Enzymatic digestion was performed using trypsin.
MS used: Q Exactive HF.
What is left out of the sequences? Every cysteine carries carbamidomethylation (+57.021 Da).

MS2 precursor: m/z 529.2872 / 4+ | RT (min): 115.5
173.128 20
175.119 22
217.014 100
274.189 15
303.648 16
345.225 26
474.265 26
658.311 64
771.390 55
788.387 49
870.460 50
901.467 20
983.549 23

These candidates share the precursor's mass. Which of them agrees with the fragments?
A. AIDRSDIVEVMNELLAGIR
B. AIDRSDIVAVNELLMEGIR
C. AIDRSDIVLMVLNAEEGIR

C - AIDRSDIVLMVLNAEEGIR. The counts of b and y ions that match are 5 for A, 6 for B and 9 for C.

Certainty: confident, 99%
Peak annotations:
175.119 y(1)
345.225 y(3)
474.265 y(4)
658.311 b(6)
771.390 b(7)
788.387 y(7)
870.460 b(8)
901.467 y(8)
983.549 b(9)